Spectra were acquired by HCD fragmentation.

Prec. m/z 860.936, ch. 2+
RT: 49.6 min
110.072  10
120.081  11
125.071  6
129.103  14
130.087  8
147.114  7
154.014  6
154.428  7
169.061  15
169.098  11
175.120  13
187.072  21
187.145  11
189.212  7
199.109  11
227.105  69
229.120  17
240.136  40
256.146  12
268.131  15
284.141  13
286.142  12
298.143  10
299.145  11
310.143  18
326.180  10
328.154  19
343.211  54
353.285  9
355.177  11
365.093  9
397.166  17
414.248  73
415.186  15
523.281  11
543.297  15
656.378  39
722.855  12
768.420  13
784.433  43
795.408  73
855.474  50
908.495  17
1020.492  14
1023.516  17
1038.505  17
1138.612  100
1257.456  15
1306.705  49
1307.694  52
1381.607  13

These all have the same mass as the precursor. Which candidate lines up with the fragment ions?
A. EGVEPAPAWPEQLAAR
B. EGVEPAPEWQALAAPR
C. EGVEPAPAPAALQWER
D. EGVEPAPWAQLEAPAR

Which one? D, EGVEPAPWAQLEAPAR.

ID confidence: 99%
Fragment assignments: b2-H2O (169.061), internal PA (169.098), y1 (175.120), b2 (187.072), internal EP-CO (199.109), internal EP (227.105), internal VE (229.120), internal APA (240.136), internal PW-CO (256.146), b3-H2O (268.131), internal PW (284.141), b3 (286.142), internal EPA (298.143), y3-NH3 (326.180), y3 (343.211), internal APW (355.177), y4 (414.248), b4 (415.186), y5 (543.297), y6 (656.378), y7 (784.433), y8 (855.474), y10 (1138.612), y12 (1306.705)